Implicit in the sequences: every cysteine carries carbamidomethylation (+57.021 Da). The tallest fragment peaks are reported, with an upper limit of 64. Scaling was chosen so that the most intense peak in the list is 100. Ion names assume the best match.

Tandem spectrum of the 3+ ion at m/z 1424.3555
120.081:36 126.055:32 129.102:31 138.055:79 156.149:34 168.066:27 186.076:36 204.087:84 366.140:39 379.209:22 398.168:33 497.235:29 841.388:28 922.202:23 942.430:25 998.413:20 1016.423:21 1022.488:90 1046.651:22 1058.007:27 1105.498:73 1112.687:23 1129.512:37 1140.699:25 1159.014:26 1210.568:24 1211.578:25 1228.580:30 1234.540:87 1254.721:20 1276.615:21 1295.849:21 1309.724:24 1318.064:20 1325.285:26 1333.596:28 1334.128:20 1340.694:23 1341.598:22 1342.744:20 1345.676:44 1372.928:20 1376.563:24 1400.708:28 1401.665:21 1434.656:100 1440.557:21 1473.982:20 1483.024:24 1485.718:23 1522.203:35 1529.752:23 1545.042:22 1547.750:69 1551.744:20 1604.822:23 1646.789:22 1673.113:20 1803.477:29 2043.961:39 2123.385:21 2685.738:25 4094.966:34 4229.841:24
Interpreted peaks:
* 120.081 = F immonium
* 379.209 = y3
* 398.168 = int. PDGQ
* 497.235 = int. PDGQV
* 841.388 = y7
* 942.430 = y8
* 998.413 = b10-H2O
* 1016.423 = b10
* 1022.488 = y18^2+
* 1058.007 = y19^2+
* 1105.498 = y9
* 1129.512 = b11
* 1210.568 = b12-H2O
* 1211.578 = b12-H2O 13C
* 1228.580 = b12
* 1234.540 = y10
* 1333.596 = y11
* 1434.656 = y12
* 1522.203 = y27^2+
* 1547.750 = y13
* 2043.961 = y18
Putative peptide: TVGDNQDNTALVQQGSYTYTAPDGQVITVEYTADEFGFR (confidence 0.90)
Modifications: none | Calculated mass: 4269.9615 Da | Precursor error: +19.5 ppm | Explained intensity: 43% | Organism: Bombyx mori

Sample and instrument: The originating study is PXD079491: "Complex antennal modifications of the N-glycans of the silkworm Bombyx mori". Sample from Bombyx mori. The sample: extract: HILIC glycopeptide enrichment, trypsin in-solution digest. Digestion enzyme: trypsin. Tandem mass spectra were obtained on Q Exactive HF by means of HCD fragmentation.